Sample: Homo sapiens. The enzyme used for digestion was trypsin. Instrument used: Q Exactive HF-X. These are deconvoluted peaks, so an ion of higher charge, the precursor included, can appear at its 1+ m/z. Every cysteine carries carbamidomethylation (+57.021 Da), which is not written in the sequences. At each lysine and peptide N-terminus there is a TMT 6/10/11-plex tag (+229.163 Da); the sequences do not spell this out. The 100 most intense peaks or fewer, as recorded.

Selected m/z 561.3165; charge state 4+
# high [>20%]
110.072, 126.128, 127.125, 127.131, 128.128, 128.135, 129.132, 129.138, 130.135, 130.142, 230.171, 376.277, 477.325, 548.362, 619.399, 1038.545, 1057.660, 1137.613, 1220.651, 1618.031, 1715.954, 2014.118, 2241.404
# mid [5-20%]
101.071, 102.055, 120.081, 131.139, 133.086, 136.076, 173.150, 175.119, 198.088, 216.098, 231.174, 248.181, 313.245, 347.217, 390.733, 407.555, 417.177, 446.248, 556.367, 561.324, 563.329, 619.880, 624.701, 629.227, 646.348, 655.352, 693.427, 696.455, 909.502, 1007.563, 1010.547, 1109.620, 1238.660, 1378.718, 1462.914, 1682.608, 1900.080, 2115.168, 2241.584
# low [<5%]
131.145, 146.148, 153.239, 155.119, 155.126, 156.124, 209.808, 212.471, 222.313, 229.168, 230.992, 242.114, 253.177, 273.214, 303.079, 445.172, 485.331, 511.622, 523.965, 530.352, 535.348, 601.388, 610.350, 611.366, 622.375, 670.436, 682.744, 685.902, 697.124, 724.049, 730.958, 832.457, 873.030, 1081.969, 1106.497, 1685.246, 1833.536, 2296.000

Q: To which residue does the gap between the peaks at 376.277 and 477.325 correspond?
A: The observed gap, 101.048, agrees with the residue mass of threonine (T), 101.048.

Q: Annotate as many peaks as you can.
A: 101.071 Imm-Q, 102.055 Imm-E, 110.072 Imm-H, 126.128 reporter ion, 127.125 reporter ion, 127.131 reporter ion, 128.128 reporter ion, 128.135 reporter ion, 129.132 reporter ion, 129.138 reporter ion, 130.135 reporter ion, 130.142 reporter ion, 131.139 reporter ion, 131.145 reporter ion, 198.088 internal SQ-H2O, 216.098 internal SQ, 230.171 cleaved tag, 231.174 cleaved tag M+1, 273.214 a1, 347.217 b5++, 376.277 y1, 390.733 b6++, 446.248 b7-H2O++, 477.325 y2, 485.331 b3, 530.352 y3-H2O, 548.362 y3, 556.367 b4, 601.388 y4-H2O, 619.399 y4, 646.348 b11-H2O++, 655.352 b11++, 693.427 b5, 909.502 b7, 1010.547 a8, 1038.545 b8, 1109.620 a9, 1137.613 b9, 1220.651 b10-H2O, 1238.660 b10, 1378.718 b12-H2O

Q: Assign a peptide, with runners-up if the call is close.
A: AALAHSEEVTASQVAATK, 99%

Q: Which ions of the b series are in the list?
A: b3, b4, b5, b6, b7, b8, b9, b10 and b11.

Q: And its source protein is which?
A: Plectin (PLEC, Q15149), residues 2744 to 2761.